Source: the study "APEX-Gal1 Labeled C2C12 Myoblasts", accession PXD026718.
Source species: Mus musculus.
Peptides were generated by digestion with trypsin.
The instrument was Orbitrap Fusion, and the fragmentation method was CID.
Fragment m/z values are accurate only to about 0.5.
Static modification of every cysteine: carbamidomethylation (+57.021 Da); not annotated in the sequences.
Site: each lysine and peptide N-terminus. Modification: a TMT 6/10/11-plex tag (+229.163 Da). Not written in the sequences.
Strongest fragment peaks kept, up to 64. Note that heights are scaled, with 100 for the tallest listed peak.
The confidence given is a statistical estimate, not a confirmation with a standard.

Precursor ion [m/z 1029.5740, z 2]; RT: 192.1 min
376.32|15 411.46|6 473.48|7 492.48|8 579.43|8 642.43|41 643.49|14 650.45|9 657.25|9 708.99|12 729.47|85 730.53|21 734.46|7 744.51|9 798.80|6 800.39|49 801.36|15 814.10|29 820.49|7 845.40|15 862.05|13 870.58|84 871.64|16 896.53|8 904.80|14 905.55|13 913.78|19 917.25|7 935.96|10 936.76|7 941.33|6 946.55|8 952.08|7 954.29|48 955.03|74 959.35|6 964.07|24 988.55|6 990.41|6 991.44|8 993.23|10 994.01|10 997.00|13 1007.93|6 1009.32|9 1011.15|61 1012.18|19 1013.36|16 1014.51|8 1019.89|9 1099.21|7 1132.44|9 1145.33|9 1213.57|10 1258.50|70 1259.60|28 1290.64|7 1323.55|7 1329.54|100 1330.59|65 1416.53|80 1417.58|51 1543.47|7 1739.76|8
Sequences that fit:
1. LNVTSTWNLASPLLSVN - 0.99
Modifications: only the fixed ones
Elemental formula: C90[13C]4H153N22[15N]O28
Calculated mass: 2057.1360 Da
Precursor mass error: -1.2 ppm
Bond coverage: 8 of 16
Source protein: Propionyl-CoA carboxylase alpha chain, mitochondrial (Pcca, Q91ZA3)
Precursor neutral mass: 2057.133 Da
Specificity: one end was not made by the enzyme
Residues the ladder does not order: L1-T4, W7-N8, P12-L14, S15-N17
Peak annotations: 642.43 = y6 | 643.49 = y6 M+1 | 657.25 = b4 | 729.47 = y7 | 730.53 = y7 M+1 | 744.51 = b5 | 800.39 = y8 | 801.36 = y8 M+1 | 845.40 = b6 | 896.53 = y9-NH3 | 1145.33 = b8 | 1213.57 = y11 | 1258.50 = b9 | 1259.60 = b9 M+1 | 1329.54 = b10 | 1330.59 = b10 M+1 | 1416.53 = b11 | 1417.58 = b11 M+1 | 1739.76 = b14